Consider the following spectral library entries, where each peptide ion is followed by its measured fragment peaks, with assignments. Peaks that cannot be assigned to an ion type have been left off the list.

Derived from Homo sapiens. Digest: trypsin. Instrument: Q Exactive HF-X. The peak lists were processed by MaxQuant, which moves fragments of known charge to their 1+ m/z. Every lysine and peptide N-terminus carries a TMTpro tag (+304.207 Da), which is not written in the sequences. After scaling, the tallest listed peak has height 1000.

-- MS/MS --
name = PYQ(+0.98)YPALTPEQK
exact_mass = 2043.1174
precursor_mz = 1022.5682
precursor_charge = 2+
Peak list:
136.076;137 = imm Y,305.214;645 = tag ion,451.320;939 = y1,537.335;148 = a2,565.333;207 = b2,579.379;163 = y2,666.379;252 = a3,694.374;843 = b3,805.476;1000 = y4,829.444;326 = a4
857.438;610 = b4,906.521;245 = y5,1019.604;119 = y6,1025.526;166 = b6,1138.611;228 = b7,1187.699;407 = y8
Confidence in the match: 99%

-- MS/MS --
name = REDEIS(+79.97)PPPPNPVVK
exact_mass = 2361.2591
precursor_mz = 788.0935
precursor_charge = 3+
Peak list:
169.134;103 = internal PV-CO,195.113;62 = internal PP,197.129;85 = internal PV,212.103;123 = internal PN,305.214;173 = tag ion,309.156;143 = internal PPN,406.209;83 = internal PPPN,451.320;453 = y1,550.389;423 = y2,649.457;88 = y3
705.386;523 = b3,746.510;521 = y4,806.434;123 = a4,834.428;372 = b4,860.553;86 = y5,919.517;82 = a5,947.512;153 = b5,957.607;89 = y6,958.609;92 = y6 M+1,1016.534;817 = b6-H3PO4
1054.659;483 = y7,1113.587;1000 = b7-H3PO4,1151.708;145 = y8,1210.640;457 = b8-H3PO4,1307.693;162 = b9-H3PO4,1518.789;208 = b11-H3PO4
Confidence in the match: 99%